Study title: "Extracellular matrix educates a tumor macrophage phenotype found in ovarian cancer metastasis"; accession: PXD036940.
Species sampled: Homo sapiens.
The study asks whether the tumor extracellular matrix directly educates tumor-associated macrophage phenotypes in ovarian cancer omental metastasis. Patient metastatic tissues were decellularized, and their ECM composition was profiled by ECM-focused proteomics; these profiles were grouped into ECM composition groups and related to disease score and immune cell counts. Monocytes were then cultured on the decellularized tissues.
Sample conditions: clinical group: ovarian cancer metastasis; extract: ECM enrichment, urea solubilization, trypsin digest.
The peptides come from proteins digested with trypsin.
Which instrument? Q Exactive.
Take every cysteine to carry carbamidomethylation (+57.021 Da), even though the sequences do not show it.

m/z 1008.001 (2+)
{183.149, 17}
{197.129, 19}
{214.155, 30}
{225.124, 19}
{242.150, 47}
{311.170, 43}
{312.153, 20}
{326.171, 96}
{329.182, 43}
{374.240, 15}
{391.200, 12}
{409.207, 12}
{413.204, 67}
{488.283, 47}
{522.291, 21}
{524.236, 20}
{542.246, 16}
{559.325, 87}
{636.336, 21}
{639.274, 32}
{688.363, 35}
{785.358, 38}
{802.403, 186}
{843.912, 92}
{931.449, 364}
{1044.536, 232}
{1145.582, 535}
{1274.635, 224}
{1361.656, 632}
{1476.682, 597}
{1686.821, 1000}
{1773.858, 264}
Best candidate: QLSPLDSETLENEANNIK
How sure: almost certain, 99%
Modified residues: none | Bond coverage: 13 of 17 | Protein's organism: Homo sapiens | Precursor neutral mass: 2013.987 Da | Peptide ends: one end was not made by the enzyme
Matched peaks:
mz,ion
214.16,a2
225.12,b2-NH3
242.15,b2
311.17,b3-H2O
312.15,b3-NH3
326.17,internal-PLD
329.18,b3
374.24,y3
409.21,b4-NH3
413.20,internal-SPLD
488.28,y4
522.29,b5-NH3
542.25,internal-PLDSE
559.33,y5
636.34,b6-H2O
688.36,y6
802.40,y7
843.91,y15(2+)
931.45,y8
1044.54,y9
1145.58,y10
1274.64,y11
1361.66,y12
1476.68,y13
1686.82,y15
1773.86,y16